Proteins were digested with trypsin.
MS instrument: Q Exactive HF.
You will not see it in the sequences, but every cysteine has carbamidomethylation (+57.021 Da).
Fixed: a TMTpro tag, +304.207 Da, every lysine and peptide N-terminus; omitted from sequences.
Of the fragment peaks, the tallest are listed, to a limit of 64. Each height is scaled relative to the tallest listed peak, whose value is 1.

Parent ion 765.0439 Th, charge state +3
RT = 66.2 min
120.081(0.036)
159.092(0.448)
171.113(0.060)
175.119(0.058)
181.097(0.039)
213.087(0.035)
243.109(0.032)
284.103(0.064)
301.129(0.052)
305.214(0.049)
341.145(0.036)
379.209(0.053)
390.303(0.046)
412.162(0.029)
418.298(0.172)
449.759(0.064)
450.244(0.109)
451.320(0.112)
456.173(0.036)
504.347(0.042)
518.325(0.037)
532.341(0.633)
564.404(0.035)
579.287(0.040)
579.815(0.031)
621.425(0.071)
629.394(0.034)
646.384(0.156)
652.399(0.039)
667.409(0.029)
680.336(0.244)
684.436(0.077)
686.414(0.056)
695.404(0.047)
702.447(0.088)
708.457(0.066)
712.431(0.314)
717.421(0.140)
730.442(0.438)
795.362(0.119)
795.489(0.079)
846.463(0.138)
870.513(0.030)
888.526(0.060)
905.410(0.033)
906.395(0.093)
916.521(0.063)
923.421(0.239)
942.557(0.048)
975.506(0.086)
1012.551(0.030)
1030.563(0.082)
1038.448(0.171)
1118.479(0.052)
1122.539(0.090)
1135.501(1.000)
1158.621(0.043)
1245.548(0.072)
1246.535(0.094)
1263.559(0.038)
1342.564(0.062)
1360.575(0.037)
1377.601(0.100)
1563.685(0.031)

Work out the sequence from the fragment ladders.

The precursor m/z of 765.0439 at charge 3+ translates to a neutral mass of 2292.110 Da.

The y ladder begins at 19.018 (water plus a proton) and is read from the C-terminus:
y1 175.119: +156.101 = R
y3 379.209: +204.090 = a gap consistent with F + G
y4 450.244: +71.035 = A
y5 579.287: +129.043 = E
y6 680.336: +101.049 = T
y7 795.362: +115.026 = D
y8 923.421: +128.059 = Q
y9 1038.448: +115.027 = D
y10 1135.501: +97.053 = P
y11 1263.559: +128.058 = Q
y12 1377.601: +114.042 = N
y13 1563.685: +186.084 = W
Step from the last y ion to MH+: 729.43 = residues left unassigned

b series read N-terminus first; origin at a proton (1.007):
b1 418.298: +417.291 = L/I with the terminal +304.21
b2 532.341: +114.043 = N
b3 629.394: +97.053 = P
b4 730.442: +101.048 = T
b5 916.521: +186.079 = W
b6 1030.563: +114.042 = N
b7 1158.621: +128.058 = Q

The steps fix LNPTWNQPDQDTEA<gap 204.090>R, where a mass stands for residues that they leave open. Each L may be isoleucine.

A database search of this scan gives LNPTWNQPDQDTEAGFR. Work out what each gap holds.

204.090: GF, 204.090 by calculation
Whole peptide: calculated 2292.110 Da, measured 2292.110.

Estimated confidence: very high, 99%
Assigned peaks: 120.081 = imm(F); 159.092 = imm(W); 175.119 = y1+; 213.087 = internal PD; 243.109 = internal NQ; 301.129 = internal WN; 305.214 = tag ion; 341.145 = internal QPD; 379.209 = y3+; 390.303 = a1+; 418.298 = b1+; 450.244 = y4+; 456.173 = internal PDQD; 504.347 = a2+; 532.341 = b2+; 579.287 = y5+; 629.394 = b3+; 680.336 = y6+; 702.447 = a4+; 712.431 = b4-H2O+; 730.442 = b4+; 795.362 = y7+; 888.526 = a5+; 905.410 = y8-H2O+; 906.395 = y8-NH3+; 916.521 = b5+; 923.421 = y8+; 1012.551 = b6-H2O+; 1030.563 = b6+; 1038.448 = y9+; 1118.479 = y10-NH3+; 1135.501 = y10+; 1158.621 = b7+; 1245.548 = y11-H2O+; 1246.535 = y11-NH3+; 1263.559 = y11+; 1360.575 = y12-NH3+; 1377.601 = y12+; 1563.685 = y13+
Likely interfering peptide: NVQAEEM[+15.9949]VEFSSGLK, 3+, precursor 764.74. Ions: 451.320 = y1+; 518.325 = b2+; 564.404 = y2+; 621.425 = y3+; 646.384 = b3+; 708.457 = y4+; 717.421 = b4+; 795.489 = y5+; 846.463 = b5+; 942.557 = y6+; 975.506 = b6+; 1122.539 = b7+